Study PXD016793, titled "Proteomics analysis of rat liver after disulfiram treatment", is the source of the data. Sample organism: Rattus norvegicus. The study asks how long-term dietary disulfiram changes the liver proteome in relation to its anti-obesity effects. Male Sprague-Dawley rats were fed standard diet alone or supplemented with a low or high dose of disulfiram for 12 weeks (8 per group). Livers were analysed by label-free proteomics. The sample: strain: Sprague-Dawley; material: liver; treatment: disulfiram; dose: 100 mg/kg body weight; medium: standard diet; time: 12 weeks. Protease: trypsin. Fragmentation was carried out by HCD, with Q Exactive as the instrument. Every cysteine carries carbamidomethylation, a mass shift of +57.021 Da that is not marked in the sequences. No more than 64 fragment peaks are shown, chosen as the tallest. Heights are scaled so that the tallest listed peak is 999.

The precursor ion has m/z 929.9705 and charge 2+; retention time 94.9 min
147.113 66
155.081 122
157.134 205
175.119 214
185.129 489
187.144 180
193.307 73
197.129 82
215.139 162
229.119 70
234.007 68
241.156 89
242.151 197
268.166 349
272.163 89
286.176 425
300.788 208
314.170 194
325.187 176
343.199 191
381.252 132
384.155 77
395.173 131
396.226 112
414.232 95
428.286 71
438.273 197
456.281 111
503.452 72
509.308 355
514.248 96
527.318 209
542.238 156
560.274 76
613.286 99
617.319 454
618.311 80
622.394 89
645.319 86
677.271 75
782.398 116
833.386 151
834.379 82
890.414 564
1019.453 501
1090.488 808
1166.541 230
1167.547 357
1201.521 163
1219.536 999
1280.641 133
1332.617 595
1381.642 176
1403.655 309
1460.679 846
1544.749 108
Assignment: LATLGALEAEGTDGHTFR, probability 0.99
Calculated monoisotopic mass: 1857.9221 Da
Error: +2.3 ppm
Intensity explained: 74%
Backbone bonds with an ion: 12 of 17
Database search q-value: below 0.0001
Neutral mass: 1857.926 Da
Marked peaks: 157.134: a2; 175.119: y1; 185.129: b2; 187.144: int(TL-CO); 197.129: int(TL-H2O); 215.139: int(TL); 242.151: int(LGA); 268.166: b3-H2O; 286.176: b3; 314.170: int(ALE); 343.199: int(ATLG); 381.252: b4-H2O; 428.286: a5; 438.273: b5-H2O; 456.281: b5; 509.308: b6-H2O; 527.318: b6; 617.319: y5; 622.394: b7-H2O; 833.386: y7; 890.414: y8; 1019.453: y9; 1090.488: y10; 1201.521: y11-H2O; 1219.536: y11; 1332.617: y12; 1403.655: y13; 1460.679: y14